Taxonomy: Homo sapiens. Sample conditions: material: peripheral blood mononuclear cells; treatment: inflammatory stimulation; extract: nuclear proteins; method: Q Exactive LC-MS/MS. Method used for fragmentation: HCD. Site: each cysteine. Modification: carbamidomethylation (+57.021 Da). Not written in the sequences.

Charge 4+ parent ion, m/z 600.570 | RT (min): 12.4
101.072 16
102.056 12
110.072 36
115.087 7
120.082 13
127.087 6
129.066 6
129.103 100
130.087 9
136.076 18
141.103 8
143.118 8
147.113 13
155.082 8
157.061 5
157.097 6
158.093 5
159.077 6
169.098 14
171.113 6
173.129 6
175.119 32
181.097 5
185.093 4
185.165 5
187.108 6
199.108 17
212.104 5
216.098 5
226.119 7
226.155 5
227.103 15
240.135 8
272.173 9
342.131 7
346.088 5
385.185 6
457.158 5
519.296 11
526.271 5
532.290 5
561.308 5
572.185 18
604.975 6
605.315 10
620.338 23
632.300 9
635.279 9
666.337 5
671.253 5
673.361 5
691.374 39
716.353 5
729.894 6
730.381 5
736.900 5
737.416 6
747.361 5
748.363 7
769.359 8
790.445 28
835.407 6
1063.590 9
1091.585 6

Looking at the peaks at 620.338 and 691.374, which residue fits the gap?
That is a gap of 71.036, so it matches alanine (A) (residue mass 71.037).

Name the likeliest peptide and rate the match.
  PEDDDVKKPALQSSVVATSKER (fairly confident, 90%)

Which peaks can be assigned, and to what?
{"imm. Q": 101.072, "imm. E": 102.056, "y1-NH3": 158.093, "y1": 175.119, "a2": 199.108, "b2": 227.103, "b3": 342.131, "DDD internal": 346.088, "b4": 457.158, "y4": 519.296, "y10 2+": 532.290, "b5": 572.185, "y5": 620.338, "b6": 671.253, "y6-H2O": 673.361, "y6": 691.374, "b14-NH3 2+": 747.361, "y7": 790.445}

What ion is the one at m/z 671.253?
You are looking at b6 at m/z 671.253, which corresponds to the first 6 residues (PEDDDV), charge 1+.

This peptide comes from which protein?
Pinin (PNN, Q9H307), residues 102 to 123.

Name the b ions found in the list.
b2, b3, b4, b5 and b6.